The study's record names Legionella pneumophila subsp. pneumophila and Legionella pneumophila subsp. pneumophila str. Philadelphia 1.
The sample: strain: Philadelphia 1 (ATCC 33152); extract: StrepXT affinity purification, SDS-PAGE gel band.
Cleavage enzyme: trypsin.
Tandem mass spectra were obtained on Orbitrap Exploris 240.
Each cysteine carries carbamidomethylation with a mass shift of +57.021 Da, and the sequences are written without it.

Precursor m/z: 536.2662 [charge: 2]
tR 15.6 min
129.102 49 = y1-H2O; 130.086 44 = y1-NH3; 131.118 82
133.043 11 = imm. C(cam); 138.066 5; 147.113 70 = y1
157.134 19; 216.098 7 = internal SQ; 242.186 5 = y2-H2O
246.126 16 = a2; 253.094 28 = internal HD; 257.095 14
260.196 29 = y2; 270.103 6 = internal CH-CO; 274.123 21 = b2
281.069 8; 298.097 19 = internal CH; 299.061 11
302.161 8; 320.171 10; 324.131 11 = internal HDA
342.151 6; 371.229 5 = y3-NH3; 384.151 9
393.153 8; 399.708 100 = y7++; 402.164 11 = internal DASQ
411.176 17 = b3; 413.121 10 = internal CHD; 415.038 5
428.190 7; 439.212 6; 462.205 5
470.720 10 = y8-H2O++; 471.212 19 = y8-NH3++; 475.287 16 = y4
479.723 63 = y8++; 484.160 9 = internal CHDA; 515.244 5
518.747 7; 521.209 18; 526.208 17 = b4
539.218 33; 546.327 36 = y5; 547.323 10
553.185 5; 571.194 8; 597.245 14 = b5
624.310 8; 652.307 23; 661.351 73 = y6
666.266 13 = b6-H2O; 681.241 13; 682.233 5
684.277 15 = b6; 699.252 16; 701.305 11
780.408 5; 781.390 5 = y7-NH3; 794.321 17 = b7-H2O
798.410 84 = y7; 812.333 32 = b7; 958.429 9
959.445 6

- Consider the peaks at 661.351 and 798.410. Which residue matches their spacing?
  Observed difference: 137.059. Matching residue: histidine (H). Residue mass: 137.059.

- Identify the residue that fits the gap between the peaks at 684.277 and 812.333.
  The gap is 128.056, which matches glutamine (Q), residue mass 128.059.

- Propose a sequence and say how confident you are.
  - LCHDASQIK | 99%

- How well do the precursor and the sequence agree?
  Theoretical m/z 536.2662; mass error 0.0 ppm.

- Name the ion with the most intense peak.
  m/z 399.708 is identified as y7++, representing the last 7 residues (HDASQIK), charge 2+.

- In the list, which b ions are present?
  b2, b3, b4, b5, b6 and b7.